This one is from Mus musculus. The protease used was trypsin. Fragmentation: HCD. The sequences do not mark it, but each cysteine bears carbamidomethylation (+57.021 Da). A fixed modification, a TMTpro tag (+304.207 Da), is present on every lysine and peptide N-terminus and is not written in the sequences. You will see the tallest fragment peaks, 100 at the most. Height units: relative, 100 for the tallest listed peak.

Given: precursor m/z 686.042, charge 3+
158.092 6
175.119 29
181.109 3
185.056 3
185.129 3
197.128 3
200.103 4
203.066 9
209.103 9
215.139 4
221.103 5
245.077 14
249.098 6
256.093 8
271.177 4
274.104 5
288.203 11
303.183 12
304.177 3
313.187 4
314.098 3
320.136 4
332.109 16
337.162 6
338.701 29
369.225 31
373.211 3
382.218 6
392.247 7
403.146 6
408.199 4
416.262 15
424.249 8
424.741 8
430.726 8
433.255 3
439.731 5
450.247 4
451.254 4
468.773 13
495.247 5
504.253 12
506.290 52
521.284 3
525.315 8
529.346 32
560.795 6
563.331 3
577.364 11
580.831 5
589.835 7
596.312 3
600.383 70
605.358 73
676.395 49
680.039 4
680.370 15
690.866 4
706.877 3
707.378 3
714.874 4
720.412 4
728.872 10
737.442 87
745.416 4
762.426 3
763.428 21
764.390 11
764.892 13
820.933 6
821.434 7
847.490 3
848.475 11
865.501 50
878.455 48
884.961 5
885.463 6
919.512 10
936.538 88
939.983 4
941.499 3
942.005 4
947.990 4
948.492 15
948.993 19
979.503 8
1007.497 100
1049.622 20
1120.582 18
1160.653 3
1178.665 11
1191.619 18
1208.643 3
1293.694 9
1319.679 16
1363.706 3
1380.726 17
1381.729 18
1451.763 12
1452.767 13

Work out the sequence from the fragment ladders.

Neutral precursor mass: 2055.104 Da, from m/z 686.042 at charge 3+.

y ladder, starting at 19.018 for water plus a proton, read from the C-terminus:
y1 175.119: +156.101 = R
y2 288.203: +113.084 = L/I
y3 416.262: +128.059 = Q
y4 529.346: +113.084 = L/I
y5 600.383: +71.037 = A
y6 737.442: +137.059 = H
y7 865.501: +128.059 = Q
y8 936.538: +71.037 = A
y9 1049.622: +113.084 = L/I
y10 1178.665: +129.043 = E
y11 1293.694: +115.029 = D
y12 1380.726: +87.032 = S
y13 1451.763: +71.037 = A
Step from the final y ion to the whole peptide (MH+): 604.35 = possibly H + Y, or N + W, after taking off the terminal +304.21 (order not shown)

b series, N-terminal end first, starting from the mass of a proton (1.007):
b1 392.247: +391.240 = S with the terminal +304.21
b2 506.290: +114.043 = N
b3 605.358: +99.068 = V
b4 676.395: +71.037 = A
b5 763.428: +87.033 = S
b6 878.455: +115.027 = D
b7 1007.497: +129.042 = E
b8 1120.582: +113.085 = L/I
b9 1191.619: +71.037 = A
b10 1319.679: +128.060 = Q

The peptide comes out as SNVASDEIAQHALQLR, calculated mass 2055.103 Da. Telling L from I takes more than these masses.

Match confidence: very strong, 99%
Peak identities:
* 158.092 = y1-NH3
* 175.119 = y1
* 181.109 = int(HA-CO)
* 185.056 = int(SD-H2O)
* 185.129 = int(IA)
* 200.103 = int(AQ)
* 203.066 = int(SD)
* 209.103 = int(HA)
* 245.077 = int(DE)
* 256.093 = int(ASD-H2O)
* 271.177 = y2-NH3
* 274.104 = int(ASD)
* 288.203 = y2
* 313.187 = int(IAQ)
* 314.098 = int(SDE-H2O)
* 332.109 = int(SDE)
* 337.162 = int(AQH)
* 369.225 = y6(2+)
* 392.247 = b1
* 403.146 = int(ASDE)
* 408.199 = int(AQHA)
* 416.262 = y3
* 424.741 = y7-NH3(2+)
* 433.255 = y7(2+)
* 450.247 = int(IAQH)
* 468.773 = y8(2+)
* 506.290 = b2
* 525.315 = y9(2+)
* 529.346 = y4
* 577.364 = a3
* 580.831 = y10-H2O(2+)
* 589.835 = y10(2+)
* 600.383 = y5
* 605.358 = b3
* 676.395 = b4
* 680.039 = precursor-H2O(3+)
* 680.370 = precursor-NH3(3+)
* 690.866 = y12(2+)
* 720.412 = y6-NH3
* 728.872 = b11(2+)
* 737.442 = y6
* 745.416 = b5-H2O
* 763.428 = b5
* 764.390 = b12(2+)
* 764.892 = b12(2+)+i
* 820.933 = b13(2+)
* 821.434 = b13(2+)+i
* 848.475 = y7-NH3
* 865.501 = y7
* 878.455 = b6
* 884.961 = b14(2+)
* 885.463 = b14(2+)+i
* 919.512 = y8-NH3
* 936.538 = y8
* 941.499 = b15(2+)
* 942.005 = b15(2+)+i
* 979.503 = a7
* 1007.497 = b7
* 1049.622 = y9
* 1120.582 = b8
* 1160.653 = y10-H2O
* 1178.665 = y10
* 1191.619 = b9
* 1293.694 = y11
* 1319.679 = b10
* 1363.706 = y12-NH3
* 1380.726 = y12
* 1381.729 = y12+i
* 1451.763 = y13
* 1452.767 = y13+i